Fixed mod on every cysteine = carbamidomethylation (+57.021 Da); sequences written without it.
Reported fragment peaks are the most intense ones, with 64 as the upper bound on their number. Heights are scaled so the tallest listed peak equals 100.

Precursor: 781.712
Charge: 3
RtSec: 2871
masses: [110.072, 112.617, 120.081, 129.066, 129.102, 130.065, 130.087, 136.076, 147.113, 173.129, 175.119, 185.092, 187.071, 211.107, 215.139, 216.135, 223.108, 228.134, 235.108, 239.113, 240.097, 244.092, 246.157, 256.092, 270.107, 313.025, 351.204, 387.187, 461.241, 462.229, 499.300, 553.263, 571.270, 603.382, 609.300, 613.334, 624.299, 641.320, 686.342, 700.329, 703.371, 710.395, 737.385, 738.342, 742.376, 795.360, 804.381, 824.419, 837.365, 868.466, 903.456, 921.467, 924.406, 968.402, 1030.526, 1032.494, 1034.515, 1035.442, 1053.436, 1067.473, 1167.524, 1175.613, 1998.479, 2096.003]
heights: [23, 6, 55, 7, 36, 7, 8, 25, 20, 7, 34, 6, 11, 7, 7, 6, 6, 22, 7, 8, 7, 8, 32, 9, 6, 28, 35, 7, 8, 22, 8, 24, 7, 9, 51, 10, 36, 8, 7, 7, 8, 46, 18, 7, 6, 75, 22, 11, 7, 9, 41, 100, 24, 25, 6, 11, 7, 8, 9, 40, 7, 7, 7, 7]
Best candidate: SKEETDFMVVQQPSLASDFGK
Probability: 0.99
Formula: C102H159N25O36S
Calculated mass: 2342.1100 Da
Matched intensity: 52%
Measured neutral mass: 2342.114 Da
Order not shown by the fragments: S1-K2, E3-F7, V10-Q12, S17-D18, F19-G20
Peaks accounted for:
921.467,y9
795.360,b14-NH3++
120.081,imm. F
903.456,y9-H2O
1067.473,b9
624.299,y6
129.102,y1-H2O
351.204,y3
968.402,b8
553.263,y5
228.134,internal-VQ
147.113,y1
737.385,y7
824.419,y8
1032.494,y10-NH3
461.241,y9++
130.087,y1-NH3
387.187,internal-KEE
571.270,internal-PSLASD
837.365,b7
185.092,internal-PS
216.135,b2

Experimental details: The sample was prepared from Homo sapiens. The proteins were cleaved with trypsin. Fragmentation mode: HCD.